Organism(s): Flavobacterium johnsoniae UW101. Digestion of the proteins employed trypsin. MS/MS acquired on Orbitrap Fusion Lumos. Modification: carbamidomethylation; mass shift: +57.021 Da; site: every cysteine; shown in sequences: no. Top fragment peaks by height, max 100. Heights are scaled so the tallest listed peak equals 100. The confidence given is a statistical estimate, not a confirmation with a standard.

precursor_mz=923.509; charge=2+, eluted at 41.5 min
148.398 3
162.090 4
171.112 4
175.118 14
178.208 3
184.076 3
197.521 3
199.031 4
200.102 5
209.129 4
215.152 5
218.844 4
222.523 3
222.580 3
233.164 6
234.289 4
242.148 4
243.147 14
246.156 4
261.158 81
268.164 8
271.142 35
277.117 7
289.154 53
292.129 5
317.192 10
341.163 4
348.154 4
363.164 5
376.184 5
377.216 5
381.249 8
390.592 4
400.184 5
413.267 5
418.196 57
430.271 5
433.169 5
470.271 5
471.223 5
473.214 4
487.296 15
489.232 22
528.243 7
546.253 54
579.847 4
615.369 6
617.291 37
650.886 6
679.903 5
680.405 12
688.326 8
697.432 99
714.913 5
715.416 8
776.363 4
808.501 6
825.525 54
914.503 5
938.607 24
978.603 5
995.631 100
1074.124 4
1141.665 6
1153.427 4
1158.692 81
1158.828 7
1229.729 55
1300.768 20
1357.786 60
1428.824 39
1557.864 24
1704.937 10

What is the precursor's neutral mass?
From (m/z − 1.00728) × 2 we get 1845.003 Da.

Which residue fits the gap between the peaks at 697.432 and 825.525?
Gap of 128.093 observed, consistent with residue mass 128.095 for lysine (K).

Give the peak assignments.
y1 at 175.12, y2 at 246.16, y3 at 317.19, y4 at 430.27, y5 at 487.30, y7 at 697.43, y8 at 825.53, y9 at 938.61, y10 at 995.63, y11 at 1158.69, y11 2+ at 579.85, y12 at 1229.73, y12 2+ at 615.37, y13 at 1300.77, y13 2+ at 650.89, y14 at 1357.79, y15 at 1428.82, y15 2+ at 714.91, y16 at 1557.86, y17 at 1704.94, b2 at 289.15, b3 at 418.20, b4 at 489.23, b5 at 546.25, b6 at 617.29, b7 at 688.33, y5-NH3 at 470.27, y7-NH3 at 680.41, y8-NH3 at 808.50, y10-NH3 at 978.60, y11-NH3 at 1141.67, b2-H2O at 271.14, b3-H2O at 400.18, b4-H2O at 471.22, b5-H2O at 528.24, a2 at 261.16, precursor-H2O 2+ at 914.50, internal GI at 171.11, internal AGA at 200.10, internal GLA at 242.15, internal PIG at 268.16, internal FE at 277.12, internal AYG at 292.13, internal FEA at 348.15, internal GAAY at 363.16, internal PIGL at 381.25, y15 2+ isotope at 715.42

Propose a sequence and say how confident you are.
[+42.0106]-VFEAGAAYGIKPIGLAAR
Est. probability: 0.90
Runners-up: nothing close

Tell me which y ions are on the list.
y1, y2, y3, y4, y5, y7, y8, y9, y10, y11, y12, y13, y14, y15, y16 and y17.